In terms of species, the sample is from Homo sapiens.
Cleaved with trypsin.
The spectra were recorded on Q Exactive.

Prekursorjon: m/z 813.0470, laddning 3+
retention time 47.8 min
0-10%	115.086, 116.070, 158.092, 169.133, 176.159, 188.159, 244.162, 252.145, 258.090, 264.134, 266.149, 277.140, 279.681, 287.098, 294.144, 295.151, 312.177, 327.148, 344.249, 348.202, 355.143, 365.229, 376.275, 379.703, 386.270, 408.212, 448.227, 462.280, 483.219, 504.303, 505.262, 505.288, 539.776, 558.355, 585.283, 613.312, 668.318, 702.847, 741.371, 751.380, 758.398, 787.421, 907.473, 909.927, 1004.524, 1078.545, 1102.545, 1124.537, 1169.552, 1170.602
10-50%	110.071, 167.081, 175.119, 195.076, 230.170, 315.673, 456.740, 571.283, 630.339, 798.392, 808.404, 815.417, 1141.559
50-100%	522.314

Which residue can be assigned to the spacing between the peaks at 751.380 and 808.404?
The distance between the peaks is 57.024, which fits the residue mass of glycine (G), 57.021.

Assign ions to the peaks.
  175.119 y1
  312.177 y2
  522.314 y4
  751.380 y7
  808.404 y8
  907.473 y9
  1004.524 y10
  386.270 b1
  630.339 b3
  315.673 b3^2
  758.398 b4
  379.703 b4^2
  815.417 b5
  408.212 b5^2
  456.740 b6^2
  505.262 b7^2
  1169.552 b8
  585.283 b8^2
  158.092 y1-17
  295.151 y2-17
  504.303 y4-18
  505.288 y4-17
  1170.602 y12-98
  613.312 b3-17
  741.371 b4-17
  798.392 b5-17
  448.227 b6-17^2
  668.318 b10-98^2
  787.421 a5
  1141.559 a8
  258.090 internal-PC(cam)
  287.098 internal-GGGD
  348.202 internal-PLH
  355.143 internal-PPC(cam)
  483.219 internal-PVGGGD
  110.071 immonium H
  230.170 cleaved tag

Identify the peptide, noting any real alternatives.
(tmt)-REDQGPPC(cam)PS(ph)PVGGGDPLHR
Estimated probability: 0.99